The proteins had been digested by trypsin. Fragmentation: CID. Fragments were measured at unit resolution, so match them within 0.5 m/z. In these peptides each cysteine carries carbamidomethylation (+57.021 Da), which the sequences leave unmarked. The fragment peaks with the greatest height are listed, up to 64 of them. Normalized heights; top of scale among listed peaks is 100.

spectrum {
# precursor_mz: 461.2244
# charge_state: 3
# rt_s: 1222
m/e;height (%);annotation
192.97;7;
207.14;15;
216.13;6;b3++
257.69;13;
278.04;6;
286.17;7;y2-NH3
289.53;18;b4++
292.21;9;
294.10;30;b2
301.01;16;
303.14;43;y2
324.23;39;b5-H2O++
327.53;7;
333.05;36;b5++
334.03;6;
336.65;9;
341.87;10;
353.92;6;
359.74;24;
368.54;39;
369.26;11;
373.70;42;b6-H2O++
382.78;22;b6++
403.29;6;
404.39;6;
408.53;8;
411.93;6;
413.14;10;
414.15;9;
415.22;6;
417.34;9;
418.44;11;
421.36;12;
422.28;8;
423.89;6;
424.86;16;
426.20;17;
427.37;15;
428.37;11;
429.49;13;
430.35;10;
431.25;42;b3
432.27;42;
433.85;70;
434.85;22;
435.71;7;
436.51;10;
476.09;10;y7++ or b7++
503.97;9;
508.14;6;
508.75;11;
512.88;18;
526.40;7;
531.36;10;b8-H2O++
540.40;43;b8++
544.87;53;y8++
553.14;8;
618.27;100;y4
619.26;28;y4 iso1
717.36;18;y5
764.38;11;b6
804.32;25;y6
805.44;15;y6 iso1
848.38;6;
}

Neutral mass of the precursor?
It is 1380.651 Da, since (m/z − 1.00728) × 3 gives that value.

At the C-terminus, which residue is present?
Arginine, written R.

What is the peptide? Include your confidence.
{"RHHM[Oxidation]SVWEQR": "secure"}

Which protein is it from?
Voltage-dependent R-type calcium channel subunit alpha-1E (Cacna1e, Q61290, Mus musculus), residues 773 to 782; number of other genes with the same peptide: 1.

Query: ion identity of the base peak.
That peak, m/z 618.27, is y4: the last 4 residues (WEQR), charge 1+.

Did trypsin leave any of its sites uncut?
Yes, 1: after R1.